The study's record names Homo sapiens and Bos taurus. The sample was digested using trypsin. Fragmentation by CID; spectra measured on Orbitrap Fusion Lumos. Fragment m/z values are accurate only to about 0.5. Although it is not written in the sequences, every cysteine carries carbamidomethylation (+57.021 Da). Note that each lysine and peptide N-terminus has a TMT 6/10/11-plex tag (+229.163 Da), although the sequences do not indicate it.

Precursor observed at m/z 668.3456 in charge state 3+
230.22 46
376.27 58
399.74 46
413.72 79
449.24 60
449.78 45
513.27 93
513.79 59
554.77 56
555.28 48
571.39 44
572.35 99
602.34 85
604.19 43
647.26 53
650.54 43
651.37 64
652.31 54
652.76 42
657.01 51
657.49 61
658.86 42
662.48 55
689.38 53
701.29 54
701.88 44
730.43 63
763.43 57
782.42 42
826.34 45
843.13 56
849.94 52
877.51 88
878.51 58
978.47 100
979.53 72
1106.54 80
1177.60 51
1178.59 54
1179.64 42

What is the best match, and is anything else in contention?
- EWGSHAQTFQVQSIR (prob. 99%)

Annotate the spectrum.
b5^2 at 413.72, b6^2 at 449.24, b7^2 at 513.27, y5 or b3 at 602.34, precursor-H2O^3 at 662.48, b4 at 689.38, y12^2 or b10^2 at 701.29, y6 at 730.43, b5 at 826.34, y7 at 877.51, y7+i at 878.51, y8 at 978.47, y8+i at 979.53, y9 at 1106.54, y10 at 1177.60

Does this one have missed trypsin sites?
Missed sites: 0.